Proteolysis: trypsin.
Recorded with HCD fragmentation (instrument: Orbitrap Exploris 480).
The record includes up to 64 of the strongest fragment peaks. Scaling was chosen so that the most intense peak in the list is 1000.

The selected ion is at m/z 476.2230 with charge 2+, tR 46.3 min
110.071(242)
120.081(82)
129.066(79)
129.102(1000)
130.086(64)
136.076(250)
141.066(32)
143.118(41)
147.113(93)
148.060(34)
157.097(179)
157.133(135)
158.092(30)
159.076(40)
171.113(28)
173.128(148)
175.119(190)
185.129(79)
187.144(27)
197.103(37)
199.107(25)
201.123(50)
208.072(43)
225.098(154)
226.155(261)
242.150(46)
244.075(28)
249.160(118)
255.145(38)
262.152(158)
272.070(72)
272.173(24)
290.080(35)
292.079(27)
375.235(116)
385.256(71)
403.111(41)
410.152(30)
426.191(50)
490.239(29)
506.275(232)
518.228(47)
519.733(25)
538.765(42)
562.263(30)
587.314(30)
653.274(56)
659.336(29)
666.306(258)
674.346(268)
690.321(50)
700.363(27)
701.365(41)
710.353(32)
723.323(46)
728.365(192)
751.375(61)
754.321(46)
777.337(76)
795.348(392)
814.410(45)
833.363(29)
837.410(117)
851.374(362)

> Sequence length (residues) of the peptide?
It contains 8 residues.

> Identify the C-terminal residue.
Arginine, symbol R.

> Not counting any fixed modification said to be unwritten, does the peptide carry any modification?
Yes, it has carbamidomethylation on C4.

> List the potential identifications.
* GVEC(cam)MISR, 99%

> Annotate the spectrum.
  129.10 a2
  795.35 y6
  666.31 y5
  506.28 y4
  175.12 y1
  157.10 b2
  262.15 y2
  375.24 y3
  158.09 y1-NH3

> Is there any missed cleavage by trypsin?
No site was missed.

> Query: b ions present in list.
b2.

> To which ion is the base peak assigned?
The peak at m/z 129.102 comes from a2, that is, the first 2 residues (GV), charge 1+, minus CO.